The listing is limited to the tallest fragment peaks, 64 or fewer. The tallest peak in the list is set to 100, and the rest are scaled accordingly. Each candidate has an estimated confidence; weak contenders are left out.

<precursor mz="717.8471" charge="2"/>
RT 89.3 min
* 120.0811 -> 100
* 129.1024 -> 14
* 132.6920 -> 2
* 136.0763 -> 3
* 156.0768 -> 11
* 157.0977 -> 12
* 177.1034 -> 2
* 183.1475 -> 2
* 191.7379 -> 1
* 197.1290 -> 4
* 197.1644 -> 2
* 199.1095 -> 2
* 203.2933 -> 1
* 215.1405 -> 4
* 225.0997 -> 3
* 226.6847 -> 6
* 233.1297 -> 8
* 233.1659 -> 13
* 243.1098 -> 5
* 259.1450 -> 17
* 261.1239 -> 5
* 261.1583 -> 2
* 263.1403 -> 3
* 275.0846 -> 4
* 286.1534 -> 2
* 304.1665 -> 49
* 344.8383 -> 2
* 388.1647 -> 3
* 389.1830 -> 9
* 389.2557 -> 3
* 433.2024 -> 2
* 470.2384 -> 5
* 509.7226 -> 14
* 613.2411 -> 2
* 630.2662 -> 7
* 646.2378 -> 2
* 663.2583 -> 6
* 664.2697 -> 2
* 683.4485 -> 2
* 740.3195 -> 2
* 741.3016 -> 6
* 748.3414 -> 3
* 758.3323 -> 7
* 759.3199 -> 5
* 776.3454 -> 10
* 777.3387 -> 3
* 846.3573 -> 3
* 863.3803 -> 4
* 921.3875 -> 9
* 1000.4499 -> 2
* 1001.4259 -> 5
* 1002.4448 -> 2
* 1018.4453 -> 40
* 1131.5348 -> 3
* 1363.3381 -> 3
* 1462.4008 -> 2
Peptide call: MAAEAGDLSTALER - fairly high
Modifications: none | Error: -1.7 ppm | Intensity explained: 24% | Bonds covered: 5 of 13 | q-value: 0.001 | From protein: Tetratricopeptide repeat protein 36 (TTC36, A6NLP5) | Protein positions: 60-73 | Organism: Homo sapiens | Order not fixed by the main ion series: M1-D7, T10-A11, E13-R14
Identified fragments: 304.1665 y(2) +ER; 646.2378 b(7); 759.3199 b(8) +L; 846.3573 b(9) +S; 1018.4453 b(11) +TA; 1131.5348 b(12) +L; 286.1534 y(2)-18; 1000.4499 b(11)-18

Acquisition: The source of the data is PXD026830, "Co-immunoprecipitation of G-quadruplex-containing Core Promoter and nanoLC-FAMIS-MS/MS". Organism: Homo sapiens. Sample details: strain: HEK293T; material: nuclear extract; extract: pull-down with biotinylated G4-containing core promoter DNA; treatment: vehicle (DMSO). Protease used: trypsin. The mass spectrometer used was Orbitrap Exploris 480, with HCD as the fragmentation method.